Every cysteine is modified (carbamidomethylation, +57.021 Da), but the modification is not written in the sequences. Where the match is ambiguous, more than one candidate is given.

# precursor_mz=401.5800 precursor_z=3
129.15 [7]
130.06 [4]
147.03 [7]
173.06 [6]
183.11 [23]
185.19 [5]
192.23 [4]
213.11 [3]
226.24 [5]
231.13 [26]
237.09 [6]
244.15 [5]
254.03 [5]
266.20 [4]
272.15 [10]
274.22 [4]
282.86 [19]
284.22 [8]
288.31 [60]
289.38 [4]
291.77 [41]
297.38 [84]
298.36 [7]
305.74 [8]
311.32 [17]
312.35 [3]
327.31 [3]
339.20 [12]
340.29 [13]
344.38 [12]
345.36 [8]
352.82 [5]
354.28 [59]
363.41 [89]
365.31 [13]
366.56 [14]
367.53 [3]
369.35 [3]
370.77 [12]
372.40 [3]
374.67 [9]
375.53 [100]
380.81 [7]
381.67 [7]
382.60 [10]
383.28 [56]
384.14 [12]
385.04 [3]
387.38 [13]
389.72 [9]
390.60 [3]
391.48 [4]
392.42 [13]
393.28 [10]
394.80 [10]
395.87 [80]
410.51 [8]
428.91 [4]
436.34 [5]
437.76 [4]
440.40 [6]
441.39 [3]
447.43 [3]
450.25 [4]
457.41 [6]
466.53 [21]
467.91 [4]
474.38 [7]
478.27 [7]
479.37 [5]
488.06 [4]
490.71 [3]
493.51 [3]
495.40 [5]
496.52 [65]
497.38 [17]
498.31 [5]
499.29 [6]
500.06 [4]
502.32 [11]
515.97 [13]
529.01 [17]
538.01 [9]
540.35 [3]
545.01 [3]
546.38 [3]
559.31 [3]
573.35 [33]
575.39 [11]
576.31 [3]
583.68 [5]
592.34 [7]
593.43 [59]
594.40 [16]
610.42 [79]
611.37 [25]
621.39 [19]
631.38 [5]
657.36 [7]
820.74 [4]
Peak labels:
- 284.22: y2+ +HK
- 383.28: y3+ +V
- 496.52: y4+ +I
- 593.43: y5+ +P
- 297.38: y5++
- 466.53: y8++ +KPL
- 515.97: y9++ +V
- 363.41: y10+++ +G
- 173.06: b2+ +DG
- 272.15: b3+ +V
- 610.42: b6+ +KPL
- 529.01: b10++
- 129.15: y1-H2O+
- 266.20: y2-H2O+
- 365.31: y3-H2O+
- 244.15: a3+
- 395.87: parent-H2O+++
- 384.14: y3+ iso1
- 594.40: y5+ iso1
- 611.37: b6+ iso1
Peptide call: DGVKPLPIVHK (confident)
Theoretical neutral mass: 1201.7183 Da; Mass error: -0.1 ppm; Share of listed intensity explained: 45%; Source protein: ABC transporter permease (B2M23_12515, A0AAC9QUQ8); Location: 45-55; Taxon: Eubacterium limosum; Residues whose order the peaks leave open: K4-L6

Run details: The sample material stems from Eubacterium limosum. Sample details: strain: ATCC 8486; material: cells; medium: defined medium with 50 mM proline betaine; treatment: growth substrate proline betaine. Proteolysis: trypsin. The instrument in this experiment was Orbitrap Fusion. Fragment m/z values are accurate only to about 0.5.